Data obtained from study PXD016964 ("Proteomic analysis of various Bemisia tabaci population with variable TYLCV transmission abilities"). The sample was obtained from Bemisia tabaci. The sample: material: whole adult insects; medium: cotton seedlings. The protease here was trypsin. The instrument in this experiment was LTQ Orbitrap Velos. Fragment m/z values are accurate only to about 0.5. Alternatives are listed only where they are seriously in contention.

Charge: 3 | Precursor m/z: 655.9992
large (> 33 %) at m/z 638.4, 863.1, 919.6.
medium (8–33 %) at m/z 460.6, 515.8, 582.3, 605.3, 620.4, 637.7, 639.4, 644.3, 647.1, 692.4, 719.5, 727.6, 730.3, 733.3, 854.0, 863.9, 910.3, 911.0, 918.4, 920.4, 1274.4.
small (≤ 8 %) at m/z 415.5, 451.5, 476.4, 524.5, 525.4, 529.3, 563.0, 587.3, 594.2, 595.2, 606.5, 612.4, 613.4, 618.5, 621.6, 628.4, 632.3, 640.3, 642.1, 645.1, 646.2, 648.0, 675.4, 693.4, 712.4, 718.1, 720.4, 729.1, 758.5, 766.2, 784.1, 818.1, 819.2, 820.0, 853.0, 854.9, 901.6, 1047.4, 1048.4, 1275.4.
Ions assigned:
476.4: y(4)
605.3: y(5)
733.3: y(6)
460.6: y(7)^2
1274.4: y(10)
637.7: y(10)^2
719.5: y(11)^2
784.1: y(12)^2
863.1: y(14)^2
529.3: b(5)
692.4: b(6)
918.4: b(8)
1047.4: b(9)
853.0: b(14)^2
587.3: y(5)-H2O
854.0: y(14)-H2O^2
675.4: b(6)-NH3
910.3: b(15)^2 or y(15)-H2O^2
919.6: y(7) or y(15)^2
693.4: b(6)+i
1275.4: y(10)+i
Candidate sequences:
- KLSAEYPEEWKEITDK, probability 0.99
PTMs: none; Molecular formula: C89H136N20O30; Share of listed intensity explained: 46%; Bonds covered: 10 of 15; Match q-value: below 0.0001; Observed mass: 1964.976 Da; Stretches of unproven order: K1-L2, S3-A4, P7-E8, I13-T14, D15-K16